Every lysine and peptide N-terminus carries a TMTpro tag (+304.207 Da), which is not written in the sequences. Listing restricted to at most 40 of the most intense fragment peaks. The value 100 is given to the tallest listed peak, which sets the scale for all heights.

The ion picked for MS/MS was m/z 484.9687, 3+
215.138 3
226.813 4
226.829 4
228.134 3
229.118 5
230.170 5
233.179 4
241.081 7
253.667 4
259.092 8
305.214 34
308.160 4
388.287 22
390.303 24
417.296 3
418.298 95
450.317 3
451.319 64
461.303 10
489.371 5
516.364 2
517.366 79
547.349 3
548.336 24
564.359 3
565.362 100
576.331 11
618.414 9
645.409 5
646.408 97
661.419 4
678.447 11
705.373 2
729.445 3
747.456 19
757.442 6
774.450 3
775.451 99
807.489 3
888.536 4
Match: IVEELNK, probability 99%
Mods: only the fixed ones
Molecular formula: C53[13C]14H115N11[15N]4O19
Calculated mass: 1451.8845 Da
Precursor error: -0.1 ppm
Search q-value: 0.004
Source protein: Tail-specific protease (prc, Q6MP94)
Species: Bdellovibrio bacteriovorus
Measured neutral mass: 1451.884 Da
Residues the ladder does not order: none
Peaks accounted for:
451.32,y1 +K
565.36,y2 +N
678.45,y3 +L
807.49,y4 +E
418.30,b1 +I
517.37,b2 +V
646.41,b3 +E
775.45,b4 +E
888.54,b5 +L
547.35,y2-18
548.34,y2-17
661.42,y3-17
757.44,b4-18
390.30,a1
489.37,a2
618.41,a3
747.46,a4
228.13,LN internal
229.12,VE internal
241.08,EE-18 internal
259.09,EE internal
305.21,whole tag

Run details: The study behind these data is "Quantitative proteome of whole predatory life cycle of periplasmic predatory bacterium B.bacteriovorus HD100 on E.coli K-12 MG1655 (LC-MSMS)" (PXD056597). Sample origin: Bdellovibrio bacteriovorus HD100. Sample details: strain: HD100 and K-12 MG1655; material: cell pellet; genotype: wild type; medium: Ca/HEPES buffer. Digested with trypsin. Mass spectrometer used: Orbitrap Fusion Lumos.